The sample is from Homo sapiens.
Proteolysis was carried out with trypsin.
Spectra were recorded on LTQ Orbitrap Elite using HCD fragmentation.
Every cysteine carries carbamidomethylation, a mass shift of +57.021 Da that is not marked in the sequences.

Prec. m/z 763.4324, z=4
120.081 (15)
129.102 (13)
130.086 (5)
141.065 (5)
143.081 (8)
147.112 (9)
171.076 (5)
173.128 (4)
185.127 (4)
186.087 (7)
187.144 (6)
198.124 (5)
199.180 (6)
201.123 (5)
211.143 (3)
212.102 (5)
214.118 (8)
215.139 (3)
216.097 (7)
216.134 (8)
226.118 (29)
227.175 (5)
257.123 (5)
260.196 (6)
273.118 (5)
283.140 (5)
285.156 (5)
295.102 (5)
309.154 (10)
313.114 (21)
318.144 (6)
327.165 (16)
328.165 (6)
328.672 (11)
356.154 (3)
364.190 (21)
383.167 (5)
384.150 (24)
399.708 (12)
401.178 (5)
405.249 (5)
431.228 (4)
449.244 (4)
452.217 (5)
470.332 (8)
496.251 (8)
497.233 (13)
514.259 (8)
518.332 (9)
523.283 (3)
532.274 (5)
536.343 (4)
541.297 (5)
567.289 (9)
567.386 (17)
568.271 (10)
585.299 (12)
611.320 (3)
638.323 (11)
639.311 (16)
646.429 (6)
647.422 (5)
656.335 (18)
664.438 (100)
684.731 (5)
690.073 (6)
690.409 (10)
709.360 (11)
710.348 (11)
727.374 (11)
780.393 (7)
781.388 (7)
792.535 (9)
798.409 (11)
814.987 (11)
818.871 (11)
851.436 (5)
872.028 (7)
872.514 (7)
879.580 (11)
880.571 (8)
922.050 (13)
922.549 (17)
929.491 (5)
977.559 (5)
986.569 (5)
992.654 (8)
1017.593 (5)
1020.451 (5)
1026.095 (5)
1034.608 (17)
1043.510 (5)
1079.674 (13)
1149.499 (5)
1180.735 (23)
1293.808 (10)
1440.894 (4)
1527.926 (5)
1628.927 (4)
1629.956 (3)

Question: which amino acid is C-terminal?
K = lysine.

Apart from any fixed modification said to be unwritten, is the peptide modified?
No, there is none to report.

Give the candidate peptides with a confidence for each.
1. QSNALAAAAANPQTLTSFITSLSKPPPLIK (90%)

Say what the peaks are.
mz,ion
664.438,y6
226.118,internal PQ
384.150,b4-NH3
1180.735,y11
313.114,b3-NH3
656.335,b7
1034.608,y19++
567.386,y5
922.549,y17++ isotope
327.165,internal PQT
639.311,b7-NH3
120.081,imm(F)
497.233,b5-NH3
129.102,y1-H2O
922.050,y17++
1079.674,y10
585.299,b6
814.987,y15++
727.374,b8
710.348,b8-NH3
709.360,b8-H2O
638.323,b7-H2O
798.409,b9
879.580,y8
309.154,internal PQT-H2O
690.409,y19+++ isotope
568.271,b6-NH3
1293.808,y12
518.332,internal PPPLI
147.112,y1
792.535,y7
567.289,b6-H2O
992.654,y9
214.118,internal AAA
514.259,b5
470.332,y4
496.251,b5-H2O
143.081,internal AA
216.134,internal SK
216.097,b2
781.388,b9-NH3
780.393,b9-H2O
186.087,internal NA
260.196,y2
199.180,internal LI-CO
187.144,y3++
690.073,y19+++
1527.926,y14
283.140,internal ANP
285.156,internal AAAA
1026.095,y19-NH3++
201.123,internal SL
212.102,internal NP
257.123,internal AAN
273.118,internal SNA
541.297,internal PQTLT
198.124,internal PQ-CO
405.249,internal PPPL
401.178,b4
227.175,internal LI
383.167,b4-H2O
130.086,y1-NH3
851.436,b10-H2O
977.559,y18-NH3++
173.128,internal SL-CO
1440.894,y13
185.127,internal AL
211.143,internal PL
215.139,internal TL